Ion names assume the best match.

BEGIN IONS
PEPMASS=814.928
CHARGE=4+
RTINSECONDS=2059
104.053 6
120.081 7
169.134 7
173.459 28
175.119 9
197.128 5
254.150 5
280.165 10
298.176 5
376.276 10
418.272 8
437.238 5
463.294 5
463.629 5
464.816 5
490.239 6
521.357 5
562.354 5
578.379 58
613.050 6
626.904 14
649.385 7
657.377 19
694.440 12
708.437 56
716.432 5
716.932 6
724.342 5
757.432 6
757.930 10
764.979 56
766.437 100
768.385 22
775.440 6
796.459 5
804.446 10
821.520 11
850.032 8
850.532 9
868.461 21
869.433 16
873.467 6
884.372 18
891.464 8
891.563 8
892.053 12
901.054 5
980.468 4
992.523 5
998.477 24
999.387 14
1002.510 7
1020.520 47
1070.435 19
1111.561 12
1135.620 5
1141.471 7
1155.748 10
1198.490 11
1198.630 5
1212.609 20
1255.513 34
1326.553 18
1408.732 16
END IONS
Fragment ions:
y1	175.119
y3	490.239
y5	724.342
y6	884.372
y8	1070.435
y9	1141.471
y10	1198.490
y11	1255.513
y12	1326.553
b4++	464.816
b5++	521.357
b6	1155.748
b6++	578.379
b7++	626.904
b8++	708.437
b9++	764.979
b10++	821.520
b11++	850.032
imm M	104.053
imm F	120.081
b11++ isotope	850.532
Proposed peptide: [+229.1629]-K[+229.1629]VIEINPYLLGTMAGGAADC[+57.0215]SFWER - 99%
Chemical formula: C141[13C]8H232N34[15N]2O41S2; Theoretical neutral mass: 3255.6826 Da; Intensity explained: 40%; Cleavages seen: 17 of 24; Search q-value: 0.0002; From protein: Proteasome subunit beta type-5 (PSMB5, P28074); Residues: 92-116; Organism: Homo sapiens

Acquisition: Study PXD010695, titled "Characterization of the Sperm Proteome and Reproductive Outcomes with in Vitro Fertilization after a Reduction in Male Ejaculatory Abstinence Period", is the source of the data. The sample was obtained from Homo sapiens. Recorded for this sample: material: sperm from semen; clinical group: normal. Cleaved with trypsin. Acquisition: HCD on Orbitrap Fusion.